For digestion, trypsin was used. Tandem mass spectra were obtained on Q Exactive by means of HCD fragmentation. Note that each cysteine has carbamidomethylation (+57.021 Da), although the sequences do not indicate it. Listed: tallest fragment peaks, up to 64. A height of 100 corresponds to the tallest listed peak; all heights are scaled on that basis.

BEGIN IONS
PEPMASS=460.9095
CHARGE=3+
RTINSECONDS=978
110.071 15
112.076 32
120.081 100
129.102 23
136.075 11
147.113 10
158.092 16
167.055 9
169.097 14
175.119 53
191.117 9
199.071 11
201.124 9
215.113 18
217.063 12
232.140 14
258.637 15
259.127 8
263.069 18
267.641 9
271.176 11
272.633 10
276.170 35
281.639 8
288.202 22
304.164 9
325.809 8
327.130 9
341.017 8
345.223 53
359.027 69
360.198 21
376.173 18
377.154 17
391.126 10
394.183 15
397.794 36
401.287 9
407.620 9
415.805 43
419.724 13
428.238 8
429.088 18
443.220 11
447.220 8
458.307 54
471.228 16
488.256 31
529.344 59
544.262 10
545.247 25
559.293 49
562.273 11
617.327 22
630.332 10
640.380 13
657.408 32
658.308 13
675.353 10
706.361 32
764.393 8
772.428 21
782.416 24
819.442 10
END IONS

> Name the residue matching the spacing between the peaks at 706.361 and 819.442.
The two peaks differ by 113.081; this matches leucine or isoleucine (L/I), residue mass 113.084.

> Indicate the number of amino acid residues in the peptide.
Its length is 12 residues.

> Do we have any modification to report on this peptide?
The answer is no.

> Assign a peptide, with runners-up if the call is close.
QQHPAIFAQQGR
Est. probability: 99%

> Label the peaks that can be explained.
  120.081 imm(F)
  175.119 y1
  559.293 y5
  706.361 y6
  488.256 y4
  545.247 b5-NH3
  360.198 y3
  376.173 b3-H2O
  215.113 y2-NH3
  377.154 b3-NH3
  471.228 y4-NH3
  158.092 y1-NH3
  110.071 imm(H)
  394.183 b3
  232.140 y2
  562.273 b5
  544.262 b5-H2O
  819.442 y7
  675.353 b6
  272.633 b5-H2O++
  281.639 b5++

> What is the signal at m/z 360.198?
Peak m/z 360.198 -> y3: the last 3 residues (QGR), charge 1+.

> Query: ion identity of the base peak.
You are looking at imm(F) at m/z 120.081, which corresponds to the immonium ion of phenylalanine.

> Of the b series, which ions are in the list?
b3, b5 and b6.

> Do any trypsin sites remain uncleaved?
The peptide contains none.